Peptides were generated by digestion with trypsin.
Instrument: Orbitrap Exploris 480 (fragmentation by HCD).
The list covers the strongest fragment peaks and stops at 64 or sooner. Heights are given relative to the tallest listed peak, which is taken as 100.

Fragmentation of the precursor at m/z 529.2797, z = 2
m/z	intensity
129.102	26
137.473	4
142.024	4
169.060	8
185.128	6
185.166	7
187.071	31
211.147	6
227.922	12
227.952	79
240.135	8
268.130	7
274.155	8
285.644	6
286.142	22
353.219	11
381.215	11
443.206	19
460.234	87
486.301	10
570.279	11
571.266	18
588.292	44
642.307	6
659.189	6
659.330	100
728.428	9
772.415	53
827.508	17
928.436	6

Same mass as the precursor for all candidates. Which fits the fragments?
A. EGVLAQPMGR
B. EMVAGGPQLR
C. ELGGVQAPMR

Answer: A (EGVLAQPMGR). Matched b and y ions per candidate: 6 for A, 0 for B and 0 for C.

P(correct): 0.99
Peaks accounted for: 460.234 [y4] | 588.292 [y5] | 659.330 [y6] | 772.415 [y7] | 187.071 [b2] | 286.142 [b3] | 443.206 [y4-17] | 571.266 [y5-17] | 642.307 [y6-17] | 169.060 [b2-18] | 268.130 [b3-18] | 381.215 [b4-18] | 185.128 [internal LA]